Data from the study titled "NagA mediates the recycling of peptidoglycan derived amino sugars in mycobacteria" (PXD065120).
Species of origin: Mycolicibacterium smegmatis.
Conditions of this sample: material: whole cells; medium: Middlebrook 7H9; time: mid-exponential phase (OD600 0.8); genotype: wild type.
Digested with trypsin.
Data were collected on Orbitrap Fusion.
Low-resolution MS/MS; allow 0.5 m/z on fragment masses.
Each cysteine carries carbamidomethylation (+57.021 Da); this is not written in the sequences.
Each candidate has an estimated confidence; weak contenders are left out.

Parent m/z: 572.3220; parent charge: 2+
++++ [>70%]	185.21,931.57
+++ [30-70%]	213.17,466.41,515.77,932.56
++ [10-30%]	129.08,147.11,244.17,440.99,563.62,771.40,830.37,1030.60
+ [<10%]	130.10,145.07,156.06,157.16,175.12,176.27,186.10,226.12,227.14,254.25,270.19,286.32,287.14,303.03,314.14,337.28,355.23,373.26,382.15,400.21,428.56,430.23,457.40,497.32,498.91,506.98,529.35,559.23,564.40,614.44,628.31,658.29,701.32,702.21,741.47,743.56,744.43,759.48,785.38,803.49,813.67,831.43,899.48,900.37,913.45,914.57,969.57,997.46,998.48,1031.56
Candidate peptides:
* IVTATREPEK	98%
Modifications: none | Formula: C49H86N14O17 | Theoretical neutral mass: 1142.6295 Da | Precursor mass error: -0.1 ppm | Cleavages seen: 7 of 9 | Measured neutral mass: 1142.629 Da
Peak labels:
* 931.57 = y8
* 185.21 = a2
* 932.56 = y8 iso1
* 466.41 = y8²⁺
* 515.77 = y9²⁺
* 213.17 = b2
* 830.37 = y7
* 1030.60 = y9
* 129.08 = y1-H2O
* 563.62 = p-H2O²⁺
* 147.11 = y1
* 771.40 = b7
* 373.26 = y3
* 743.56 = a7
* 759.48 = y6
* 913.45 = y8-H2O
* 1031.56 = y9 iso1
* 997.46 = b9
* 831.43 = y7 iso1
* 741.47 = y6-H2O
* 314.14 = b3
* 355.23 = y3-H2O
* 658.29 = y5
* 614.44 = a6
* 969.57 = a9
* 286.32 = a3